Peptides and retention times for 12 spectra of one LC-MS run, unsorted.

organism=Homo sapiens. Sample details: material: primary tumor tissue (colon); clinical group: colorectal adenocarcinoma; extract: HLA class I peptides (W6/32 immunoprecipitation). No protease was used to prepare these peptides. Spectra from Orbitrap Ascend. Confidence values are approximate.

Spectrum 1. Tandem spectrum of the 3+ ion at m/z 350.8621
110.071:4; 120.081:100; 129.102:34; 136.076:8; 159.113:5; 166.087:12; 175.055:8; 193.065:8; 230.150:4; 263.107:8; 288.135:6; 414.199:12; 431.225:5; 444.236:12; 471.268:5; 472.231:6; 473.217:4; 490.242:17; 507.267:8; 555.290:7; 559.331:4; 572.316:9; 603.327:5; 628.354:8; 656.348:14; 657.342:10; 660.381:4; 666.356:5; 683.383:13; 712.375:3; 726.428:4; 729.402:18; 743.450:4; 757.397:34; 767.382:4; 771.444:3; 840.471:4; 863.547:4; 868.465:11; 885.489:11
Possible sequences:
* KTSNIRANF	high, 99%
Ions assigned: 120.081 -> imm. F, 166.087 -> y1, 230.150 -> b2, 414.199 -> b4-NH3, 431.225 -> b4, 471.268 -> internal-SNIR, 490.242 -> y4-NH3, 507.267 -> y4, 603.327 -> y5-NH3, 683.383 -> b6-NH3, 743.450 -> a7, 771.444 -> b7, 868.465 -> b8-NH3, 885.489 -> b8
Recorded at 33.7 min

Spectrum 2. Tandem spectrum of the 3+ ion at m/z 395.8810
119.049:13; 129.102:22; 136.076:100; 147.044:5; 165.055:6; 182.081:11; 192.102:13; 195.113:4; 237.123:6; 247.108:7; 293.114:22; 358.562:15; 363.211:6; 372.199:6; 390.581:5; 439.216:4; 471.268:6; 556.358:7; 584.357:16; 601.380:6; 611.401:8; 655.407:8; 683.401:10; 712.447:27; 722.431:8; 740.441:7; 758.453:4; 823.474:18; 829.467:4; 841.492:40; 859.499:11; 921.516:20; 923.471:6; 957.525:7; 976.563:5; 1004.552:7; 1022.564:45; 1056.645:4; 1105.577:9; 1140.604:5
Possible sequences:
* YTNRVLKEY	high, 99%
Ions assigned: 136.076 -> imm. Y, 182.081 -> y1, 237.123 -> a2, 247.108 -> b2-H2O, 293.114 -> y2-H2O, 372.199 -> internal-TNR, 439.216 -> y3, 471.268 -> internal-TNRV, 921.516 -> y7, 976.563 -> a8, 1004.552 -> b8, 1022.564 -> y8
Recorded at 41.3 min

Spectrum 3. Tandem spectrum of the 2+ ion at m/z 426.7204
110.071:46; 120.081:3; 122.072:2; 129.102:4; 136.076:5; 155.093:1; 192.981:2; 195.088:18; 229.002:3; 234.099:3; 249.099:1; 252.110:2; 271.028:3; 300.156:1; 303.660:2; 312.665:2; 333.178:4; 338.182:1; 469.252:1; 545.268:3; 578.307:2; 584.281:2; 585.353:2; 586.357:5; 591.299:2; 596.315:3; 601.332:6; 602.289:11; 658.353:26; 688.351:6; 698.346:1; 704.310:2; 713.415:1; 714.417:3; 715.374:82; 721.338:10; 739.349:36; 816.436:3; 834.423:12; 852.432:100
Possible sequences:
* HGGPTRDL	high, 99%
Ions assigned: 110.071 -> imm. H, 195.088 -> b2, 234.099 -> b3-H2O, 252.110 -> b3, 303.660 -> b6 2+, 601.332 -> y5, 658.353 -> y6, 698.346 -> y7-NH3, 704.310 -> b7-NH3, 715.374 -> y7, 721.338 -> b7, 852.432 -> precursor
Recorded at 17.2 min

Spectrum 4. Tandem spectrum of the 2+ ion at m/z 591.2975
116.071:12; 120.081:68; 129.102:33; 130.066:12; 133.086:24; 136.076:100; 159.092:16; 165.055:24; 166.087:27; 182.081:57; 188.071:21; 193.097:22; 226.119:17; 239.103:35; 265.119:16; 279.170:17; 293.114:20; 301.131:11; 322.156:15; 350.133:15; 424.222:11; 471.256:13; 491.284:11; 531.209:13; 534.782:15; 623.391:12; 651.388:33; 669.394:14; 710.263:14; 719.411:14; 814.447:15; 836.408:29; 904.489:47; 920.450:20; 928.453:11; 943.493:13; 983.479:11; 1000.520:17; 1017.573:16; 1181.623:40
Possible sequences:
* KVYFIYEGY	high, 99%
Ions assigned: 120.081 -> imm. F, 136.076 -> imm. Y, 182.081 -> y1, 239.103 -> y2, 265.119 -> internal-YE-CO, 293.114 -> internal-YE, 350.133 -> y3-H2O, 424.222 -> internal-YFI, 531.209 -> y4, 623.391 -> a5, 651.388 -> b5, 814.447 -> b6, 943.493 -> b7, 983.479 -> b8-NH3, 1000.520 -> b8
Recorded at 87.8 min

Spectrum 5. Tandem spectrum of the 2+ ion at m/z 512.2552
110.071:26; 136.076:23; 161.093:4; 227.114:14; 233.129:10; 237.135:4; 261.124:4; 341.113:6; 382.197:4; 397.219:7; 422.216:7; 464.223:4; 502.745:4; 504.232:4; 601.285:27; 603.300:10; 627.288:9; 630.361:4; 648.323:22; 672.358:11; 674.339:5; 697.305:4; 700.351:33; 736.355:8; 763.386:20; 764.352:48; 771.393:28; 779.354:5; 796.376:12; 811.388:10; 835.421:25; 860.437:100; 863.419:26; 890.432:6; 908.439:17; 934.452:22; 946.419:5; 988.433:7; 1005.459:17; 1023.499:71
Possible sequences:
* YPGATHHVAA	high, 99%
Ions assigned: 110.071 -> imm. H, 136.076 -> imm. Y, 161.093 -> y2, 233.129 -> a2, 237.135 -> internal-HV, 261.124 -> b2, 382.197 -> y8 2+, 397.219 -> y4, 464.223 -> internal-PGATH, 601.285 -> internal-PGATHH, 627.288 -> b6, 736.355 -> a7, 763.386 -> y8, 764.352 -> b7, 835.421 -> a8, 860.437 -> y9, 863.419 -> b8, 934.452 -> b9, 1023.499 -> precursor
Likely also present: NPYHNAVHA, 2+, precursor 511.74. Ions: 227.114 -> y2, 648.323 -> y6, 697.305 -> b6, 796.376 -> b7, 811.388 -> y7, 908.439 -> y8
Recorded at 20.6 min

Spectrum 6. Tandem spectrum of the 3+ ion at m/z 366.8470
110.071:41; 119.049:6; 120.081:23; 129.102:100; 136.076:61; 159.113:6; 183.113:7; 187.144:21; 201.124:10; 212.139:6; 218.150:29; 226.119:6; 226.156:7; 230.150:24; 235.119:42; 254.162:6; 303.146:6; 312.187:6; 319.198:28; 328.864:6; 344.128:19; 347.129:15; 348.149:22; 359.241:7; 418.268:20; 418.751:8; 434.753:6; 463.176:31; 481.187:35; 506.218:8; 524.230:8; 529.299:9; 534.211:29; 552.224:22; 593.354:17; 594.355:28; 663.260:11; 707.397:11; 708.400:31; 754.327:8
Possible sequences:
* HPMDAEVTKA	high, 99%
Ions assigned: 110.071 -> imm. H, 201.124 -> y2-NH3, 212.139 -> internal-TK-H2O, 218.150 -> y2, 230.150 -> internal-TK, 235.119 -> b2, 319.198 -> y3, 344.128 -> internal-PMD, 348.149 -> b3-H2O, 418.268 -> y4, 463.176 -> b4-H2O, 481.187 -> b4, 524.230 -> a5, 529.299 -> y5-H2O, 534.211 -> b5-H2O, 552.224 -> b5, 663.260 -> b6-H2O
Recorded at 24.7 min

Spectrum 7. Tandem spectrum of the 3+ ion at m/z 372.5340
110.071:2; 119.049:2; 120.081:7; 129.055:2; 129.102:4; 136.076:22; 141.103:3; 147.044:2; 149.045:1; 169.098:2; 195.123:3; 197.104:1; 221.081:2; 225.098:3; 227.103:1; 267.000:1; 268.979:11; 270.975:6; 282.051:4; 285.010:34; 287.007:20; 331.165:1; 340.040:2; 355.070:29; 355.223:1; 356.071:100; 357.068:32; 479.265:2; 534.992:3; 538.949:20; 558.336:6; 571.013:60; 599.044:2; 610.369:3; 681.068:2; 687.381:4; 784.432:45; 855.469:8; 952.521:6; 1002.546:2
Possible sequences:
* YPAPEKRPSA	high, 99%
Ions assigned: 136.076 -> imm. Y, 558.336 -> y5, 687.381 -> y6, 784.432 -> y7, 855.469 -> y8, 952.521 -> y9
Recorded at 24.1 min

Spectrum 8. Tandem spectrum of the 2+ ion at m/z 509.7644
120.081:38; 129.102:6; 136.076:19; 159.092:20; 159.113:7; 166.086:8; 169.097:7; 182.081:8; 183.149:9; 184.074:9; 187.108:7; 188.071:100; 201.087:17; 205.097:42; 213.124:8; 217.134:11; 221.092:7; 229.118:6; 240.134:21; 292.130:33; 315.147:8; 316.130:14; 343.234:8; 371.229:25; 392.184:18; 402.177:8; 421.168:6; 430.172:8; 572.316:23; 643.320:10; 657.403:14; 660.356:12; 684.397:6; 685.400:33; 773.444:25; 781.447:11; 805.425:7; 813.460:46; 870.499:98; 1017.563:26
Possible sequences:
* VSAIVEQSW	high, 99%
Ions assigned: 159.092 -> imm. W, 159.113 -> a2, 169.097 -> b2-H2O, 187.108 -> b2, 205.097 -> y1, 240.134 -> b3-H2O, 292.130 -> y2, 343.234 -> a4, 371.229 -> b4, 402.177 -> y3-H2O
Recorded at 78.5 min

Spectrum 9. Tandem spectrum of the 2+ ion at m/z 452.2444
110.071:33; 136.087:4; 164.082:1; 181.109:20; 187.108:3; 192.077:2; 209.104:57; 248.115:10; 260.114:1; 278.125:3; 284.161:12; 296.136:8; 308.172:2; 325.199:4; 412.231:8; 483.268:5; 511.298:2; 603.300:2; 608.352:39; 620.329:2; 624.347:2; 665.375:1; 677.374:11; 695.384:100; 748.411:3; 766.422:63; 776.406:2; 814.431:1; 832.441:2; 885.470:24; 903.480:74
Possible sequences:
* HASPARPPA	high, 99%
Ions assigned: 110.071 -> imm. H, 181.109 -> a2, 187.108 -> y2, 209.104 -> b2, 278.125 -> b3-H2O, 284.161 -> y3, 296.136 -> b3, 325.199 -> internal-PAR, 412.231 -> internal-SPAR, 511.298 -> y5, 603.300 -> b6-NH3, 608.352 -> y6, 620.329 -> b6, 677.374 -> y7-H2O, 695.384 -> y7, 748.411 -> y8-H2O, 766.422 -> y8, 814.431 -> b8, 903.480 -> precursor
Recorded at 12.2 min

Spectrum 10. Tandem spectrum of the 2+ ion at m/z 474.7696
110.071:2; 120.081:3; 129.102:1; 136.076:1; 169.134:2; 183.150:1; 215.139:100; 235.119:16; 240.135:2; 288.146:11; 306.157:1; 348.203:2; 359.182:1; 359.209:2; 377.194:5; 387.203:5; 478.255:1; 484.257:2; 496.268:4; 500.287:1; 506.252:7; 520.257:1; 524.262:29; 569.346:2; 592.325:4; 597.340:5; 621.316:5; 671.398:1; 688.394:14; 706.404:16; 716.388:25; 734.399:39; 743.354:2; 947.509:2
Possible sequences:
* HPAAFPLPV	high, 99%
Ions assigned: 110.071 -> imm. H, 120.081 -> imm. F, 215.139 -> y2, 235.119 -> b2, 240.135 -> internal-PAA, 288.146 -> b3-H2O, 306.157 -> b3, 359.182 -> b4-H2O, 377.194 -> b4, 387.203 -> internal-PAAF, 484.257 -> internal-PAAFP, 496.268 -> a5, 506.252 -> b5-H2O, 524.262 -> b5, 597.340 -> internal-PAAFPL, 621.316 -> b6, 706.404 -> a7, 716.388 -> b7-H2O, 734.399 -> b7
Recorded at 86.7 min

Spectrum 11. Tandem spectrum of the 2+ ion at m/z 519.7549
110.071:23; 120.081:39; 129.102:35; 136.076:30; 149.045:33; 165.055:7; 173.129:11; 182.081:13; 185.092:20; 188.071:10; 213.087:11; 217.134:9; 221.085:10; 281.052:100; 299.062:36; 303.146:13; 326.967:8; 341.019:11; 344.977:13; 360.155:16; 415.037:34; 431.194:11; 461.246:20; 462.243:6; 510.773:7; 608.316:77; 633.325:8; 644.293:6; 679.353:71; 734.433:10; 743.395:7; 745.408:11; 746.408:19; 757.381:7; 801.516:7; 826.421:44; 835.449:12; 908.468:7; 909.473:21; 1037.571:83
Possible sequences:
* DPFAFSRQA	high, 99%
Ions assigned: 120.081 -> imm. F, 185.092 -> a2, 213.087 -> b2, 360.155 -> b3, 431.194 -> b4, 461.246 -> y4, 462.243 -> y8 2+, 608.316 -> y5, 679.353 -> y6, 826.421 -> y7
Recorded at 66.5 min

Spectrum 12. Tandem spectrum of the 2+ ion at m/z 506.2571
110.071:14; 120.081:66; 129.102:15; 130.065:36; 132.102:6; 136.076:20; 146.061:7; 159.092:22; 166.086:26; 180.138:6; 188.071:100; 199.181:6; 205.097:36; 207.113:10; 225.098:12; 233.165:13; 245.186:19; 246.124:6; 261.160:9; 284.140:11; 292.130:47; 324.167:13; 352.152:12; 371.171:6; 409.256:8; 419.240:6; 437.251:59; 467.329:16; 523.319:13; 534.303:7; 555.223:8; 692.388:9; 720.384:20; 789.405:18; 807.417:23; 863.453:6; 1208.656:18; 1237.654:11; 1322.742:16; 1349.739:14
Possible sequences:
* HSVLPWSW	high, 99%
Ions assigned: 110.071 -> imm. H, 159.092 -> imm. W, 205.097 -> y1, 225.098 -> b2, 292.130 -> y2, 324.167 -> b3, 371.171 -> internal-PWS, 409.256 -> a4, 419.240 -> b4-H2O, 437.251 -> b4, 534.303 -> b5, 692.388 -> a6, 720.384 -> b6, 789.405 -> b7-H2O, 807.417 -> b7
Recorded at 110.8 min